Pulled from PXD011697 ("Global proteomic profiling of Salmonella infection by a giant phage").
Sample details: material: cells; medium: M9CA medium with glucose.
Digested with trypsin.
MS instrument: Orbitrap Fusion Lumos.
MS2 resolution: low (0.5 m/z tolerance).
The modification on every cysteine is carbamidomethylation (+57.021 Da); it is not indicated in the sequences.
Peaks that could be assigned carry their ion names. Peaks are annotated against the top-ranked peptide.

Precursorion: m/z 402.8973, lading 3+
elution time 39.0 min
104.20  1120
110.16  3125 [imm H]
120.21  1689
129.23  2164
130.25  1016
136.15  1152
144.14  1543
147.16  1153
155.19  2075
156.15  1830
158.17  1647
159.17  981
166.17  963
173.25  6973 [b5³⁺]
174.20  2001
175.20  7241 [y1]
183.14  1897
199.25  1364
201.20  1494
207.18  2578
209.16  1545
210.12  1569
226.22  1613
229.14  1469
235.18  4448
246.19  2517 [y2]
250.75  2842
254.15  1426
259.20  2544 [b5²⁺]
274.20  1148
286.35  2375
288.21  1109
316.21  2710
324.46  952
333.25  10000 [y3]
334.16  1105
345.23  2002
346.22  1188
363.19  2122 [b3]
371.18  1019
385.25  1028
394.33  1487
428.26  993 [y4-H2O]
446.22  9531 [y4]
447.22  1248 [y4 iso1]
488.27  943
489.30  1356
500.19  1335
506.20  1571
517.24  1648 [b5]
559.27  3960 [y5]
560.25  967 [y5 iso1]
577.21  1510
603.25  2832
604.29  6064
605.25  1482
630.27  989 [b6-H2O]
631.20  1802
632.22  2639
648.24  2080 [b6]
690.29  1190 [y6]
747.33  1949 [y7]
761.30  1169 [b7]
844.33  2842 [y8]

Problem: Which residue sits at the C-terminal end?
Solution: Residue: arginine (R).

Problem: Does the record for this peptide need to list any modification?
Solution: No modifications to list.

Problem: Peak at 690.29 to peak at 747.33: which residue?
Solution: The step is 57.04; glycine (G) has residue mass 57.02 and matches it.

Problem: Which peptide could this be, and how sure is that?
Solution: KPHPGMLISAR
P(correct): 99%
Runners-up: none

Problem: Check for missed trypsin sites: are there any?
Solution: No site was missed.

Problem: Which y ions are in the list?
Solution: y1, y2, y3, y4, y5, y6, y7 and y8.

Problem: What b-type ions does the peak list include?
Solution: b3, b5, b6 and b7.